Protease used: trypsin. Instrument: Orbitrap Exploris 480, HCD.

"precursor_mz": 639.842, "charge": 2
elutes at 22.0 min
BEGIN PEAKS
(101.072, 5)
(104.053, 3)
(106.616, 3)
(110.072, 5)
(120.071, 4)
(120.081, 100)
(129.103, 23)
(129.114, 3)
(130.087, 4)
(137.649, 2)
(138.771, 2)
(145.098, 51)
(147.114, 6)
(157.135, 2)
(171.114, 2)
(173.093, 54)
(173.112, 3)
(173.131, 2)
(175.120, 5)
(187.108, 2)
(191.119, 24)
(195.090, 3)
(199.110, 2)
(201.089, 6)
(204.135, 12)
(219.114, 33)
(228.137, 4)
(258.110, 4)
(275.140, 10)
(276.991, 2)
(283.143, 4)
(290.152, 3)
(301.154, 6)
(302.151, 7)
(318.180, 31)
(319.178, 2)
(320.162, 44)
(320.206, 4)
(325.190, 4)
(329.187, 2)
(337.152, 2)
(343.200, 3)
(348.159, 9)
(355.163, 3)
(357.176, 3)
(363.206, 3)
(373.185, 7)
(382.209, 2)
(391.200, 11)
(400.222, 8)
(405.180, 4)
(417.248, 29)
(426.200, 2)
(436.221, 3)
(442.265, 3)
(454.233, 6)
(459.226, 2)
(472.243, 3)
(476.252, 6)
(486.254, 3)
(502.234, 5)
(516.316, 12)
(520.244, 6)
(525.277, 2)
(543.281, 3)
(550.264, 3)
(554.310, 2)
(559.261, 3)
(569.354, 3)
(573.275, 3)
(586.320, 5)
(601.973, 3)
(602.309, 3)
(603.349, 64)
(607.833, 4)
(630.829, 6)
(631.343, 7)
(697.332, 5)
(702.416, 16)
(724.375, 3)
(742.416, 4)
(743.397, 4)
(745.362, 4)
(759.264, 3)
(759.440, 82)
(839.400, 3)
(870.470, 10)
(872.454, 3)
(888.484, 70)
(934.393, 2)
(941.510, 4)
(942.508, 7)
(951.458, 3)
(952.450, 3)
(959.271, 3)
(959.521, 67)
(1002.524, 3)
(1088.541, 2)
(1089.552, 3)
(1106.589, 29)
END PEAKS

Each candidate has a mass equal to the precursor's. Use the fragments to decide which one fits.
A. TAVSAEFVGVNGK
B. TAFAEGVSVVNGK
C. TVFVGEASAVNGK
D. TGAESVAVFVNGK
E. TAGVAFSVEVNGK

Answer: B, TAFAEGVSVVNGK.

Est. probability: 0.99
Labelled peaks: 120.081 F immonium | 129.103 y1-H2O | 130.087 y1-NH3 | 145.098 a2 | 147.114 y1 | 173.093 b2 | 187.108 y2-NH3 | 191.119 int AF-CO | 201.089 int AE | 204.135 y2 | 219.114 int AF | 258.110 int AEG | 290.152 int AFA | 301.154 y3-NH3 | 302.151 b3-H2O | 318.180 y3 | 320.162 b3 | 343.200 y7-NH3++ | 348.159 int FAE | 357.176 int AEGV | 363.206 a4 | 391.200 b4 | 400.222 y4-NH3 | 405.180 int FAEG | 417.248 y4 | 502.234 b5-H2O | 516.316 y5 | 520.244 b5 | 586.320 y6-NH3 | 603.349 y6 | 702.416 y7 | 742.416 y8-NH3 | 745.362 b8-H2O | 759.440 y8 | 870.470 y9-H2O | 888.484 y9 | 941.510 y10-H2O | 959.521 y10 | 1106.589 y11